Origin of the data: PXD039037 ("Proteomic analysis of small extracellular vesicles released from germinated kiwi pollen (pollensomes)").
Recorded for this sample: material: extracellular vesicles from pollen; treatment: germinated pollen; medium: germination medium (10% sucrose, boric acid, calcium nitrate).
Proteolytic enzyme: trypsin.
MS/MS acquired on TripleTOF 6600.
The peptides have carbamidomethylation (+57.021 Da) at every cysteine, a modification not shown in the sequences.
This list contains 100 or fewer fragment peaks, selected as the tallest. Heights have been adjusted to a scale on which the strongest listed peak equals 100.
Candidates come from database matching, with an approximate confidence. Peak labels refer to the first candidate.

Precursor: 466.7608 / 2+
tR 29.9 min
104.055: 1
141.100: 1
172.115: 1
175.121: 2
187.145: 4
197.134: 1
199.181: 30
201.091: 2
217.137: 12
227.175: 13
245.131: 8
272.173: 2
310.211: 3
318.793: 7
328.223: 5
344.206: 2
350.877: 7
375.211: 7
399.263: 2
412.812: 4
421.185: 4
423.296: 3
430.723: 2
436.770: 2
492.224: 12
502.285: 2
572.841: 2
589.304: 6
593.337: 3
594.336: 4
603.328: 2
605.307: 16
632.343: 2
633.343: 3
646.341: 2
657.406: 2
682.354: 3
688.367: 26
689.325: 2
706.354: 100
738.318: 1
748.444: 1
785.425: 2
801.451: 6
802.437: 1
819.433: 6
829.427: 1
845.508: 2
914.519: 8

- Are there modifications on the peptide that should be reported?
  No modifications to list.

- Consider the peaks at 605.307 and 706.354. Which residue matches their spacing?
  The separation is 101.047, consistent with threonine (T) at residue mass 101.048.

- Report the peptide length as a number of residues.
  Peptide length = 8 residues.

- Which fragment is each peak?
  175.121: y1
199.181: a2
227.175: b2
310.211: b3-H2O
328.223: b3
399.263: ITLA internal
421.185: y3
423.296: b4-H2O
492.224: y4
605.307: y5
689.325: y6-NH3
706.354: y6
819.433: y7

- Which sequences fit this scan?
  LITLAMDR, probability 0.90

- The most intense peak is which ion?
  The signal at m/z 706.354 corresponds to y6, namely the last 6 residues (TLAMDR), charge 1+.